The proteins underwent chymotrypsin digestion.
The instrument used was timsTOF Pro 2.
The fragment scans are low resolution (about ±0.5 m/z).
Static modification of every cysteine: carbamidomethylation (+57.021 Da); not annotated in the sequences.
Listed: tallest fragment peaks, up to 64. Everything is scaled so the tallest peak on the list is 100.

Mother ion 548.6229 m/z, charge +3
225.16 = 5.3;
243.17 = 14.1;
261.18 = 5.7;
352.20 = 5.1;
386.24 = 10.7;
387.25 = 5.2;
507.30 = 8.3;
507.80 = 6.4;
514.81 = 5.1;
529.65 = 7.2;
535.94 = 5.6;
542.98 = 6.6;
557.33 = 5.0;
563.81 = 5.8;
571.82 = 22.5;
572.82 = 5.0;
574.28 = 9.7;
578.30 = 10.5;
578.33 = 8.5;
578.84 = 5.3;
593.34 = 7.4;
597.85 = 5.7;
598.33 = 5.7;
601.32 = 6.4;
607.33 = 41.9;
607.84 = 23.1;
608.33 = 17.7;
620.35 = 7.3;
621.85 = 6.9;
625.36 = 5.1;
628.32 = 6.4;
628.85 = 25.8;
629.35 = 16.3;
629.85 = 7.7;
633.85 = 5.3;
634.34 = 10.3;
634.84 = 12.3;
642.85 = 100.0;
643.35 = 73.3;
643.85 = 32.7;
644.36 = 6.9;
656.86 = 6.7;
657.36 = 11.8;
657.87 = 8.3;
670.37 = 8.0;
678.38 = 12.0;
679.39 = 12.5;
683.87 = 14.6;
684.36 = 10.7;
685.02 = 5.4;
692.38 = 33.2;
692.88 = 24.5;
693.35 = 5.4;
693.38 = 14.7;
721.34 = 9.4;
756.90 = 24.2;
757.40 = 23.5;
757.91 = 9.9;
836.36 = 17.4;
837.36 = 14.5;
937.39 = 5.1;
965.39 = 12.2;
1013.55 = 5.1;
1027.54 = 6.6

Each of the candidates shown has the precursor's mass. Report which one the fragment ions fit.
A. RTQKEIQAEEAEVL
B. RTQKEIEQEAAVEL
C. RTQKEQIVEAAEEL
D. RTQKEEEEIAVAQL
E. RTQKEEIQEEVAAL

B, namely RTQKEIEQEAAVEL. b and y ion matches: 8 for A, 12 for B, 8 for C, 9 for D and 9 for E.

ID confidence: 99%
Explained peaks: 642.85 -> b11^2; 607.33 -> b10^2; 692.38 -> b12^2; 756.90 -> b13^2 or b6; 571.82 -> b9^2; 386.24 -> b3; 507.30 -> b8^2; 542.98 -> parent-H2O^3; 1013.55 -> b8